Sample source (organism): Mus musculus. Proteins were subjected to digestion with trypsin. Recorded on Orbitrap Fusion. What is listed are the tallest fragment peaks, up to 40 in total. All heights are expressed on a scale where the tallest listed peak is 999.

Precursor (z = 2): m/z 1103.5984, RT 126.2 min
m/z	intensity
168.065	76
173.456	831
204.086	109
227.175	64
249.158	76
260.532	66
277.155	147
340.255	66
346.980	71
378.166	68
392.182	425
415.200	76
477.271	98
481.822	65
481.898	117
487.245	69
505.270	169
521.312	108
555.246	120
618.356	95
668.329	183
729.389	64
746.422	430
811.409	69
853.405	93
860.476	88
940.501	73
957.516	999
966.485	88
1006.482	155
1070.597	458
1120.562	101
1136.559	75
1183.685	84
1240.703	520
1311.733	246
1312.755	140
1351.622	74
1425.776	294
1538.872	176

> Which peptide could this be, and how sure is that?
LDYLYLNAGILPNPQFNLK
ID confidence: high, 98%

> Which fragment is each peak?
521.312 -> y4, 746.422 -> y6, 860.476 -> y7, 957.516 -> y8, 1070.597 -> y9, 1183.685 -> y10, 1240.703 -> y11, 1311.733 -> y12, 1425.776 -> y13, 1538.872 -> y14, 392.182 -> b3, 505.270 -> b4, 668.329 -> b5, 966.485 -> b8, 729.389 -> y6-NH3, 940.501 -> y8-NH3, 487.245 -> b4-H2O, 1006.482 -> b9-NH3, 477.271 -> a4, 227.175 -> int. IL, 249.158 -> int. YL-CO, 277.155 -> int. YL, 555.246 -> int. DYLY, 1312.755 -> y12 iso1

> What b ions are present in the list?
b3, b4, b5 and b8.

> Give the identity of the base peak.
The signal at m/z 957.516 corresponds to y8, namely the last 8 residues (PNPQFNLK), charge 1+.

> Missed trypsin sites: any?
Missed cleavages: none.

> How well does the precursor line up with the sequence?
Error -0.5 ppm vs. calculated m/z 1103.5990.